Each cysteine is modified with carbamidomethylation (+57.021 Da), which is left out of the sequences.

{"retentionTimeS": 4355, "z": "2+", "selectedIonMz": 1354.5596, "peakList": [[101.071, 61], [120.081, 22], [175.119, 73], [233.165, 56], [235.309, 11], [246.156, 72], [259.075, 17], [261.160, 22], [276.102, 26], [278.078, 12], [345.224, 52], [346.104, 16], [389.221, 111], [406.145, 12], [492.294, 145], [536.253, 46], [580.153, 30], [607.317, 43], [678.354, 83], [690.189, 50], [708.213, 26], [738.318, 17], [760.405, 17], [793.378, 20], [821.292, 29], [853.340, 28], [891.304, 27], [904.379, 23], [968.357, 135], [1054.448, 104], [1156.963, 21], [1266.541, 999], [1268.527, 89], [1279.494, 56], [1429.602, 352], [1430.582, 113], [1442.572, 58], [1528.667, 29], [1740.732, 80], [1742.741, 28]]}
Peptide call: FLQM(+15.99)SDDDPDVYPDTCDADFVAR
How sure: very strong, 99%
PTMs: oxidation on M4
Formula: C115H166N28O44S2
Theoretical neutral mass: 2707.1054 Da
Cleavages seen: 17 of 22
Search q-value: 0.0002
Measured neutral mass: 2707.105 Da
Annotated peaks: 101.07 -> Imm-Q; 120.08 -> Imm-F; 175.12 -> y1; 233.17 -> a2; 246.16 -> y2; 261.16 -> b2; 276.10 -> internal QM(+15.99); 345.22 -> y3; 389.22 -> b3; 492.29 -> y4; 536.25 -> b4; 607.32 -> y5; 678.35 -> y6; 738.32 -> b6; 793.38 -> y7; 853.34 -> b7; 968.36 -> b8; 1054.45 -> y9; 1266.54 -> y11; 1279.49 -> b11; 1429.60 -> y12; 1442.57 -> b12; 1528.67 -> y13; 1740.73 -> y15

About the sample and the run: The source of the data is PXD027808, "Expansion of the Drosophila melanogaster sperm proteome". The biological source of the sample is Drosophila melanogaster. Sample details: strain: w1118; material: sperm from seminal vesicles; time: 7 days old; medium: cornmeal medium. Proteolysis was carried out with trypsin. Note that the instrument was Q Exactive.